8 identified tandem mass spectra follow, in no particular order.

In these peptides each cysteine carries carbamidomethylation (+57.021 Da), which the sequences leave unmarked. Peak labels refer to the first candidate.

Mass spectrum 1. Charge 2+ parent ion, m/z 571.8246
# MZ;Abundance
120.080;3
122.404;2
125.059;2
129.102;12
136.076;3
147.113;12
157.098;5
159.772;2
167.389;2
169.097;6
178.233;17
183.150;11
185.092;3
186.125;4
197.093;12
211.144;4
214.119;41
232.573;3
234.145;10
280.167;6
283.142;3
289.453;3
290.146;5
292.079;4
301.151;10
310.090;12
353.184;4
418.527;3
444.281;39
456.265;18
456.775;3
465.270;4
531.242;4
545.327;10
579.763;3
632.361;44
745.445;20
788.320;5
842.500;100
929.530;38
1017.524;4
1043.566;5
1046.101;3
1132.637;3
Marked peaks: {"842.500": "y8", "632.361": "y6", "214.119": "b2", "444.281": "y4", "929.530": "y9", "745.445": "y7", "456.265": "y9-H2O²⁺", "129.102": "y1-H2O", "147.113": "y1", "197.093": "b2-NH3", "183.150": "PI-CO internal", "301.151": "b3", "234.145": "y2", "545.327": "y5", "1043.566": "y10", "157.098": "SP-CO internal", "186.125": "a2", "465.270": "y9²⁺", "211.144": "PI internal", "283.142": "b3-H2O", "185.092": "SP internal"}
Leading candidate: VNSPISTPLSK
Estimated confidence: almost certain, 99%

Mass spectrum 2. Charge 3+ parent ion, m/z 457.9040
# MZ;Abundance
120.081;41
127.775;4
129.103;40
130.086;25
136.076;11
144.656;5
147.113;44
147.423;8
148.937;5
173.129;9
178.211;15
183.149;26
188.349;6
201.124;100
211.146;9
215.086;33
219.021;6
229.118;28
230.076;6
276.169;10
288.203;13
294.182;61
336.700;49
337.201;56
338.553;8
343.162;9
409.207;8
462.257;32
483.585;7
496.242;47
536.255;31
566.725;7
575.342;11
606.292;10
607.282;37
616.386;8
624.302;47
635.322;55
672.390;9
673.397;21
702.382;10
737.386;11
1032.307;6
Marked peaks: {"201.124": "EV-CO internal", "294.182": "y2", "635.322": "b5", "624.302": "y5", "496.242": "y4", "147.113": "y1", "120.081": "Imm-F", "129.103": "y1-H2O", "607.282": "y5-NH3", "536.255": "b4", "229.118": "EV internal", "130.086": "y1-NH3", "737.386": "y6", "276.169": "b2", "606.292": "y5-H2O", "409.207": "y3"}
Leading candidate: KFMEVLQSDFK
Estimated confidence: almost certain, 99%

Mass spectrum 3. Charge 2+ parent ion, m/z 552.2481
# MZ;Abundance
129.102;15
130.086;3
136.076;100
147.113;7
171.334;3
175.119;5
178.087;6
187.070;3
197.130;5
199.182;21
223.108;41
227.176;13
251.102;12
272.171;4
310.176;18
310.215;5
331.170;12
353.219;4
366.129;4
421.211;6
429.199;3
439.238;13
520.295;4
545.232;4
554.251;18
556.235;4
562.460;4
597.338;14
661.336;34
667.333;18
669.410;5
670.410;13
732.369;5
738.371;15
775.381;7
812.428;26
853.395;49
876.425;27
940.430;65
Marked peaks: {"136.076": "Imm-Y", "940.430": "y8", "853.395": "y7", "223.108": "a2", "554.251": "y4", "310.176": "y2", "667.333": "y5", "129.102": "y1-H2O", "738.371": "y6", "251.102": "b2", "147.113": "y1", "421.211": "y3-H2O", "366.129": "b3", "429.199": "ALDE internal", "187.070": "DA internal", "130.086": "y1-NH3"}
Leading candidate: YSDALDEYK
Estimated confidence: almost certain, 99%

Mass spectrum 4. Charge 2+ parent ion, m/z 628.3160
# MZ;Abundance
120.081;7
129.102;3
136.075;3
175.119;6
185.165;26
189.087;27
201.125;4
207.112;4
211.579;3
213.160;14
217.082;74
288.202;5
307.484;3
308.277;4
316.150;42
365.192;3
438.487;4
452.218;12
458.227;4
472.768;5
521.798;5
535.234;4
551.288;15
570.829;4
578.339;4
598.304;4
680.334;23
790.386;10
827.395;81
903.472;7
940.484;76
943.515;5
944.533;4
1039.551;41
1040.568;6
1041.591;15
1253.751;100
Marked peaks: {"827.395": "y7", "940.484": "y8", "217.082": "b2", "316.150": "b3", "1039.551": "y9", "189.087": "a2", "185.165": "VL-CO internal", "680.334": "y6", "551.288": "y5", "213.160": "VL internal", "452.218": "y4", "120.081": "Imm-F", "365.192": "y3", "129.102": "y1-H2O"}
Leading candidate: SEVLFEVSSMK
Estimated confidence: almost certain, 99%

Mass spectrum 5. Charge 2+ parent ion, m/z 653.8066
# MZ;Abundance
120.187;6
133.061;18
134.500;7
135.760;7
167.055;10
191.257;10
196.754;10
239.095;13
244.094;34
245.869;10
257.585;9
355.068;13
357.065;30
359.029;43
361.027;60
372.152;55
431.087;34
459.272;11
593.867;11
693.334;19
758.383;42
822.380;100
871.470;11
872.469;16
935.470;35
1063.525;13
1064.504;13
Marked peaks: {"822.380": "y8", "372.152": "b3", "758.383": "y8-CH4SO", "935.470": "y9", "244.094": "b2", "693.334": "y7", "1063.525": "y10", "459.272": "y5", "871.470": "y9-CH4SO"}
Leading candidate: DQQIESM(+15.99)GGVAR
Estimated confidence: highly likely, 90%

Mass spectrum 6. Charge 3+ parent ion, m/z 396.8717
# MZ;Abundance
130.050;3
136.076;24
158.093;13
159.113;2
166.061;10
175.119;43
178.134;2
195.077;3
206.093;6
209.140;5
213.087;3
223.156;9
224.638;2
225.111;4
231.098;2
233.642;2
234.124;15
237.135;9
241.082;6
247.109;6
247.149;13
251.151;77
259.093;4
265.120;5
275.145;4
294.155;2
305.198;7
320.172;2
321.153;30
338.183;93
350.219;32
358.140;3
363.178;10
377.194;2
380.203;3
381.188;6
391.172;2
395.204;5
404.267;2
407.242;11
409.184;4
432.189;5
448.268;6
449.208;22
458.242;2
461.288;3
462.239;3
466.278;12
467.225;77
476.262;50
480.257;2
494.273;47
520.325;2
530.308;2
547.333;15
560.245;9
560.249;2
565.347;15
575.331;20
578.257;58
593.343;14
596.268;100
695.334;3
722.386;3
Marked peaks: {"596.268": "y4", "338.183": "y2", "251.151": "b2", "467.225": "y3", "578.257": "y4-H2O", "476.262": "b5-H2O", "494.273": "b5", "175.119": "y1", "350.219": "b3", "321.153": "y2-NH3", "136.076": "Imm-Y", "575.331": "b6-H2O", "565.347": "a6", "593.343": "b6", "158.093": "y1-NH3", "466.278": "a5", "407.242": "b4", "237.135": "HV internal", "223.156": "a2", "241.082": "EE-H2O internal", "381.188": "HVGS internal", "209.140": "HV-CO internal", "225.111": "y3-H2O²⁺", "259.093": "EE internal", "722.386": "b7", "695.334": "y5", "231.098": "EE-CO internal", "294.155": "HVG internal", "320.172": "y2-H2O"}
Leading candidate: LHVGSVEEYR
Estimated confidence: almost certain, 99%

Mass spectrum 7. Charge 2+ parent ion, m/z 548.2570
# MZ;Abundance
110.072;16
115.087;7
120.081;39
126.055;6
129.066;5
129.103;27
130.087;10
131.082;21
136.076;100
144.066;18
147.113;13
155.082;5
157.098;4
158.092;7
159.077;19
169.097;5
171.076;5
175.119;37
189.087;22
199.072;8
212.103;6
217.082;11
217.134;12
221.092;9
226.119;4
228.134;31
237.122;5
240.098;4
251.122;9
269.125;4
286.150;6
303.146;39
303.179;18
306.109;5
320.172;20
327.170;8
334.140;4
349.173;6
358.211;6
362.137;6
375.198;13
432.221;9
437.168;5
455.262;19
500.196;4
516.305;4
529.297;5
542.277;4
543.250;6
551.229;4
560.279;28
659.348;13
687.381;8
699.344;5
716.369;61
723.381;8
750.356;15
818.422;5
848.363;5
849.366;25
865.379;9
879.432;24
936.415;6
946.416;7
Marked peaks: {"136.076": "Imm-Y", "716.369": "y6", "175.119": "y1", "228.134": "VQ internal", "560.279": "y4", "129.103": "GV-CO internal", "879.432": "y7", "189.087": "a2", "303.179": "y2", "659.348": "y5", "217.082": "b2", "432.221": "y3", "221.092": "YG internal", "199.072": "b2-H2O", "158.092": "y1-NH3", "286.150": "y2-NH3", "362.137": "b3-H2O", "543.250": "y4-NH3", "699.344": "y6-NH3", "437.168": "b4", "157.098": "GV internal"}
Leading candidate: DTYGVQEQR
Estimated confidence: almost certain, 99%

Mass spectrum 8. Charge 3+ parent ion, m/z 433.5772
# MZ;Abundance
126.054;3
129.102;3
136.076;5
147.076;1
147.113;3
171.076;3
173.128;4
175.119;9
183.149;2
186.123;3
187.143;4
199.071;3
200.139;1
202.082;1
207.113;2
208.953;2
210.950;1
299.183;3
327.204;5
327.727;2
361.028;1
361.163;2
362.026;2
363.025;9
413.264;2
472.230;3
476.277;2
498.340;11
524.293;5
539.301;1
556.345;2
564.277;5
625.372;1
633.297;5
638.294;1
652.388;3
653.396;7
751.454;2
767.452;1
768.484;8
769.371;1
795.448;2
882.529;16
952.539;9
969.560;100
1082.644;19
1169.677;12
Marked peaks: {"969.560": "y8", "1082.644": "y9", "882.529": "y7", "1169.677": "y10", "498.340": "y4", "952.539": "y8-NH3", "175.119": "y1", "768.484": "y6", "199.071": "b2-H2O", "472.230": "SNNR internal", "476.277": "y8-H2O²⁺", "751.454": "y6-NH3", "327.727": "y5²⁺", "202.082": "SN internal"}
Leading candidate: ESISNNRPILR
Estimated confidence: almost certain, 99%

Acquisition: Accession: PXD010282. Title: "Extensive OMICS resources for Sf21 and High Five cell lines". The study covers Spodoptera frugiperda and Trichoplusia ni. Enzyme used for proteolysis: trypsin. Charge deconvolution was applied to those fragments whose charge was readable.